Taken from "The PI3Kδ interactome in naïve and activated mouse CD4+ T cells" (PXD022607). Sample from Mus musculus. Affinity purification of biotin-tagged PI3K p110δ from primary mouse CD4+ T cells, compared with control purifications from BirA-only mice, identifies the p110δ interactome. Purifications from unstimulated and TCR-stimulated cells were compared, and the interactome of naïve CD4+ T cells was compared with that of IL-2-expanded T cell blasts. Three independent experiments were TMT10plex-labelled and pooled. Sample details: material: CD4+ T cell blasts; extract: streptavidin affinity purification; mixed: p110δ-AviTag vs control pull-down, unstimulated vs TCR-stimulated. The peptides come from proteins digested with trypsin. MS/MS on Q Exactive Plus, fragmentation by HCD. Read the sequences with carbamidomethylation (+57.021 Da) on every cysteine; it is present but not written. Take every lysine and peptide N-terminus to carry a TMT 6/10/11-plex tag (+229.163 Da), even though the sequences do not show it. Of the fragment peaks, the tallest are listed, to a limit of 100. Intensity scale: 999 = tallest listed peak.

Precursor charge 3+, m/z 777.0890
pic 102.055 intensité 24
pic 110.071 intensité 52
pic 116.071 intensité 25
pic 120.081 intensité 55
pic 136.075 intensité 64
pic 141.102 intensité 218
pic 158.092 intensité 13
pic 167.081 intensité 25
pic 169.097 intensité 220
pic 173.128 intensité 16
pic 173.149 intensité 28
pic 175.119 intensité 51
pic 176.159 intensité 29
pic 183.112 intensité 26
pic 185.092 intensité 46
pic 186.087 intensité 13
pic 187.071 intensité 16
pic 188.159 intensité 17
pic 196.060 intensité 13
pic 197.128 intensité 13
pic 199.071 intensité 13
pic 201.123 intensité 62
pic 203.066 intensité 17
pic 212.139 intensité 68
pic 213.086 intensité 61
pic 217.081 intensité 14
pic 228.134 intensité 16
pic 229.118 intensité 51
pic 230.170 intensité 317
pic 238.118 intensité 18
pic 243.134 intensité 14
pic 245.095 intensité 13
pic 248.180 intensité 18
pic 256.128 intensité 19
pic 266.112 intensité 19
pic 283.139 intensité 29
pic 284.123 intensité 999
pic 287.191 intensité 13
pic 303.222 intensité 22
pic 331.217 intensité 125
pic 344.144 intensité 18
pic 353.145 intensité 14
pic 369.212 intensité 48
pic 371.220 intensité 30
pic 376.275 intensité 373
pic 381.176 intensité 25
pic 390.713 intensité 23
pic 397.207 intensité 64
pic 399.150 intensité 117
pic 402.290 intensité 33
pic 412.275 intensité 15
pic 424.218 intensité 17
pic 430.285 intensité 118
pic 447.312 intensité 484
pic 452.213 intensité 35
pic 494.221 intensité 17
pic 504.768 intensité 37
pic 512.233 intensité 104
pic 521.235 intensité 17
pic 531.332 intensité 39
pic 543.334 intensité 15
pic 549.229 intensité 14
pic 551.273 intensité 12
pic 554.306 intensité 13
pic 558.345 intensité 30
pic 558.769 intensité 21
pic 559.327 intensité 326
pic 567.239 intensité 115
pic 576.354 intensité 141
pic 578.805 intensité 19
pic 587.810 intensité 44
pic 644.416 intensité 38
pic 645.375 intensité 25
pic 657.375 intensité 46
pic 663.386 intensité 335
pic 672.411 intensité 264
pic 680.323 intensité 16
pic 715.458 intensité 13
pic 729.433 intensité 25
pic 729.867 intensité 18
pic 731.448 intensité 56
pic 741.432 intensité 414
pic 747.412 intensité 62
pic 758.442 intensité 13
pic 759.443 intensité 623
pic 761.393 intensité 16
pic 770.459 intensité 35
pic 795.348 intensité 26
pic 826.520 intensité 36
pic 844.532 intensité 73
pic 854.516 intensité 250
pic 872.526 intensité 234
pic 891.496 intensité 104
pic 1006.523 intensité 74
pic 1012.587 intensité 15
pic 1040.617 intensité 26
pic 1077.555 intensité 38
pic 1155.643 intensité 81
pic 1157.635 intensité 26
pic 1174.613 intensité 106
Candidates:
#1 TVELSIPADPAN[Deamidated]LDSEAK [almost certain, 99%]
Modified residues: deamidation on N12
Molecular formula: C96[13C]8H171N21[15N]2O36
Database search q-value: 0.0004
Protein's organism: Mus musculus
Measured neutral mass: 2328.245 Da
Order not fixed by the main ion series: P7-A8, L13-D14
Peak identities: 102.055 is imm E | 141.102 is int(PA-CO) | 169.097 is int(PA) | 173.128 is int(LS-CO) | 183.112 is int(LS-H2O) | 185.092 is int(DP-CO) | 187.071 is int(AD) | 199.071 is int(SE-H2O) | 201.123 is int(LS) | 203.066 is int(DS) | 213.086 is int(DP) | 217.081 is int(SE) | 229.118 is int(VE) | 230.170 is cleaved tag | 243.134 is int(EL) | 284.123 is int(PAD) | 303.222 is a1 | 331.217 is b1 | 344.144 is int(N[Deamidated]LD) | 369.212 is int(SIPA) | 376.275 is y1 | 381.176 is int(PADP) | 397.207 is int(IPAD) | 399.150 is int(DPAN[Deamidated]) | 402.290 is a2 | 412.275 is b2-H2O | 430.285 is b2 | 447.312 is y2 | 452.213 is int(PADPA) | 512.233 is int(PAN[Deamidated]LD) | 531.332 is a3 | 558.345 is y3-H2O | 559.327 is b3 | 567.239 is int(PADPAN[Deamidated]) | 576.354 is y3 | 578.805 is y9-H2O++ | 587.810 is y9++ | 644.416 is a4 | 645.375 is y4-H2O | 663.386 is y4 | 672.411 is b4 | 731.448 is a5 | 741.432 is b5-H2O | 759.443 is b5 | 844.532 is a6 | 854.516 is b6-H2O | 872.526 is b6 | 891.496 is y6 | 1006.523 is y7 | 1040.617 is b8 | 1077.555 is y8 | 1155.643 is b9 | 1174.613 is y9